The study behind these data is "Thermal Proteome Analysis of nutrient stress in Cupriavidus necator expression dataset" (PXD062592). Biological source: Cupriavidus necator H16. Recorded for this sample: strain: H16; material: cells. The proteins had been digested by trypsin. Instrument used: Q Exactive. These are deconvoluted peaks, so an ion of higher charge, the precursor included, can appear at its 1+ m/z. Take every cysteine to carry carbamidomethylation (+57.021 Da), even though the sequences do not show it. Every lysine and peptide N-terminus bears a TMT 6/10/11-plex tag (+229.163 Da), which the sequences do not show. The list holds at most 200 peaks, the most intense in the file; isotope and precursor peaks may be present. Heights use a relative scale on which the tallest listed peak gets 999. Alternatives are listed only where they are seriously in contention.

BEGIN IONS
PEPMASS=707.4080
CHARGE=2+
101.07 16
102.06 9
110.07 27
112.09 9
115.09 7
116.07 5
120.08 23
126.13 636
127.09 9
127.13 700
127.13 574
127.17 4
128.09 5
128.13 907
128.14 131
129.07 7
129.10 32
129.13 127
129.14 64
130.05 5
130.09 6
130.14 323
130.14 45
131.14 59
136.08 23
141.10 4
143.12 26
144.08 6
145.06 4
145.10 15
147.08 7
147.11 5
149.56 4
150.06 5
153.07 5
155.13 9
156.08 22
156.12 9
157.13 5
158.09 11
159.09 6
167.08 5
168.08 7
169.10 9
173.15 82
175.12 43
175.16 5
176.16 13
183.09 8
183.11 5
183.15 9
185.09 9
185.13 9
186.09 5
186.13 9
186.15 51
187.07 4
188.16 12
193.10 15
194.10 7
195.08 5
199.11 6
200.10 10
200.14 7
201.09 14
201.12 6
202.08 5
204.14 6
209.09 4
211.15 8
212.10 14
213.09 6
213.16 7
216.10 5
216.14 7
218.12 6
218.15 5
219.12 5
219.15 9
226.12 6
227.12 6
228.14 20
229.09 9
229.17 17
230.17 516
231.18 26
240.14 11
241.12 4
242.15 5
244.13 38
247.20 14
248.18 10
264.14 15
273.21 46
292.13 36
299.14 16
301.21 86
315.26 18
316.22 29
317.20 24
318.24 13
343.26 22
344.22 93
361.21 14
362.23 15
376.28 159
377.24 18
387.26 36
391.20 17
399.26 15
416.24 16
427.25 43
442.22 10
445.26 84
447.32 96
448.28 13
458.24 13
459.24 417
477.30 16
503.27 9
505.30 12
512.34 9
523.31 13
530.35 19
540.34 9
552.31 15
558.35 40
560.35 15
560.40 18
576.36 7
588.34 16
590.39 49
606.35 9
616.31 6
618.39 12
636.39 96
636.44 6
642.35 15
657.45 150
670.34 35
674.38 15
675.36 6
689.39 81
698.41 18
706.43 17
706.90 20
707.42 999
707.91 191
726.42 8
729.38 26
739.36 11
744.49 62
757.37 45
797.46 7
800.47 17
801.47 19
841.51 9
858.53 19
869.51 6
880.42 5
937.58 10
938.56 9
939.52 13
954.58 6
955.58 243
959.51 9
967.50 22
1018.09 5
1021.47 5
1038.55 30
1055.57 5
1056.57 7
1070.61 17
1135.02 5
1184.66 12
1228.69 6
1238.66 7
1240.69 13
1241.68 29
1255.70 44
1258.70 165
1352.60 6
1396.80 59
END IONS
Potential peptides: {"NDPNSPLAK": "high, 99%"}
Mods: only the fixed ones; Molecular formula: C56[13C]8H106N14[15N]2O19; Calculated monoisotopic mass: 1412.8029 Da; Explained intensity: 61%; Neutral mass: 1412.801 Da; Cleavage: one end was not made by the enzyme; Order not shown by the fragments: none
What each peak is:
reporter ion	126.13
reporter ion	127.13
reporter ion	127.13
reporter ion	128.13
reporter ion	128.14
reporter ion	129.13
reporter ion	129.14
reporter ion	130.14
reporter ion	130.14
reporter ion	131.14
intact tag	230.17
intact tag iso1	231.18
internal PNS	299.14
a1	316.22
b1	344.22
y1	376.28
b2-NH3	442.22
y2	447.32
b2	459.24
y3	560.40
a4	642.35
y4	657.45
b4	670.34
prec-H2O++	698.41
a5	729.38
b5-H2O	739.36
y5	744.49
b5	757.37
y6-NH3	841.51
y6	858.53
y7-H2O	937.58
y7-NH3	938.56
a7	939.52
y7	955.58
b7	967.50
b8	1038.55
y8	1070.61